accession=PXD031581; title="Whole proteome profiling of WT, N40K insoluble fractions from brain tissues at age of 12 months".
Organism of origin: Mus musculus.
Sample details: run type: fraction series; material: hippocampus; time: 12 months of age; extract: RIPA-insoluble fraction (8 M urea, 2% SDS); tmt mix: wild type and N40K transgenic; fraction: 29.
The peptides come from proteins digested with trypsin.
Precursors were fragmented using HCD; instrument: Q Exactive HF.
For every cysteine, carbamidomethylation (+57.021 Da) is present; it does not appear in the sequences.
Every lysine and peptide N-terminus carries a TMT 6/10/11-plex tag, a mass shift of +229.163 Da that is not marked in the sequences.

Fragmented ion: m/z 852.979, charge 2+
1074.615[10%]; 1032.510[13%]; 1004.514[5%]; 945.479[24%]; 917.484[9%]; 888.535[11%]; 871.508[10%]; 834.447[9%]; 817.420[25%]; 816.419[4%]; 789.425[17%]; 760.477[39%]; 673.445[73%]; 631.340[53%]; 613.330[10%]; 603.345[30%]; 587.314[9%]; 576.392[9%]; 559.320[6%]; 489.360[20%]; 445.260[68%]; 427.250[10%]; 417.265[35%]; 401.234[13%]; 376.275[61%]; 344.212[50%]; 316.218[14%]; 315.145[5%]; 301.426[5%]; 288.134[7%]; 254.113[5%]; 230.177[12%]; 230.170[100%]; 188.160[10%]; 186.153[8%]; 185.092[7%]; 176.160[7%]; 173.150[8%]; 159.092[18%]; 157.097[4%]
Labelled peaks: y1 376.275; y2 489.360; y3 576.392; y4 673.445; y5 760.477; y6 888.535; y7 1074.615; b1 344.212; b2 445.260; b3 631.340; b4 817.420; b5 945.479; b6 1032.510; y6-17 871.508; b2-18 427.250; b3-18 613.330; a1 316.218; a2 417.265; a3 603.345; a4 789.425; a5 917.484; a6 1004.514; int SP-28 157.097; int SP 185.092; int TW 288.134; int WQ 315.145; W immonium 159.092; tag ion 230.170
Hits:
1. NTWWQSPSIK [0.99]
PTMs: only the fixed ones | Calculated mass: 1703.9401 Da | Intensity explained: 89% | Bond coverage: 9 of 9 | From protein: Laminin subunit alpha-2 (Lama2, Q60675) | Residues: 103-112 | Organism: Mus musculus